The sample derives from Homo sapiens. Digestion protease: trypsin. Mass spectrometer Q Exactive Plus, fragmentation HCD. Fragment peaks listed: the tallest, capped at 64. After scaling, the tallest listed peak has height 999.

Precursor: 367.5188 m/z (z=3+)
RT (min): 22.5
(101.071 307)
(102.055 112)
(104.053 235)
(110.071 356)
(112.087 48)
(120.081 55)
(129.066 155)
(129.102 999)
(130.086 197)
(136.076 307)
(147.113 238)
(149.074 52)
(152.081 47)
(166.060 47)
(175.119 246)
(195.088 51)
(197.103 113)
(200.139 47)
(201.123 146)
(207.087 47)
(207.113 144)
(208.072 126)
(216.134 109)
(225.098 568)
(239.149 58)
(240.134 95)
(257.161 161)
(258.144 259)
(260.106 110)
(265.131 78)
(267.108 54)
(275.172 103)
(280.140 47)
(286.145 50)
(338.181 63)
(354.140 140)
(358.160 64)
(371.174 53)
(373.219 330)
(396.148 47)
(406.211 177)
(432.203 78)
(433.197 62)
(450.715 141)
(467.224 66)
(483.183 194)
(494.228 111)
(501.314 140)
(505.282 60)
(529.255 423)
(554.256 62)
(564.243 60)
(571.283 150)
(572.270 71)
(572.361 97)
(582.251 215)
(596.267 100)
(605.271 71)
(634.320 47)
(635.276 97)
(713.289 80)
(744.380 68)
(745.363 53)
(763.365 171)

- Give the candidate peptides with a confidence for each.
  LSHEEVMQK
Probability correct: 99%

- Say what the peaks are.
  * 147.113 = y1
* 275.172 = y2
* 406.211 = y3
* 505.282 = y4
* 634.320 = y5
* 763.365 = y6
* 450.715 = y7 2+
* 494.228 = y8 2+
* 201.123 = b2
* 338.181 = b3
* 467.224 = b4
* 596.267 = b5
* 129.102 = y1-H2O
* 130.086 = y1-NH3
* 257.161 = y2-H2O
* 258.144 = y2-NH3
* 354.140 = int(SHE)
* 358.160 = int(EEV)
* 396.148 = int(HEE)
* 483.183 = int(SHEE)
* 101.071 = imm. Q
* 102.055 = imm. E
* 104.053 = imm. M
* 110.071 = imm. H

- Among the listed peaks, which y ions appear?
  y1, y2, y3, y4, y5, y6, y7 and y8.